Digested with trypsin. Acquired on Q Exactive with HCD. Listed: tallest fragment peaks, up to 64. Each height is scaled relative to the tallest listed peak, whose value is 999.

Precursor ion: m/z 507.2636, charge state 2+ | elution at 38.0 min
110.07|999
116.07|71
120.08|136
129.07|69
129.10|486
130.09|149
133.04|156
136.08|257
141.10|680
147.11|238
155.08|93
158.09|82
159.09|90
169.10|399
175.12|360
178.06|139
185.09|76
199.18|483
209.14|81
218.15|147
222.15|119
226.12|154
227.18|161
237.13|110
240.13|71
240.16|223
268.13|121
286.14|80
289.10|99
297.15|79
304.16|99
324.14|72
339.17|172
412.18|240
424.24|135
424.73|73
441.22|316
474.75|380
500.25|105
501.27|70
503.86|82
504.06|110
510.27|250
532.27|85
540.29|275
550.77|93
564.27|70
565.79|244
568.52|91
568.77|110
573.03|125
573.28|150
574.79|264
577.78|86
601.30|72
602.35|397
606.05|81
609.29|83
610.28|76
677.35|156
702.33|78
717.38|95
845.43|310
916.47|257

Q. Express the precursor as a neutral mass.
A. Neutral mass = 2 × (m/z − 1.00728) = 1012.513 Da.

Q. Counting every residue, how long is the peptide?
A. It contains 11 residues.

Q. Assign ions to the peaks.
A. y1 (147.11), y2 (218.15), y6 (602.35), y7 (717.38), y9 (845.43), y10 (916.47), b2 (169.10), b3 (226.12), b4 (297.15), b5 (412.18), y1-H2O (129.10), y1-NH3 (130.09), a2 (141.10), int. PST-H2O (268.13), int. PST (286.14)

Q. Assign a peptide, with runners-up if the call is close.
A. PAGADPSTVAK
Confidence: 99%

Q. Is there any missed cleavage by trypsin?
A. Missed sites: 0.

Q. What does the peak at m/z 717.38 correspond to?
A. The peak at m/z 717.38 is y7: the last 7 residues (DPSTVAK), charge 1+.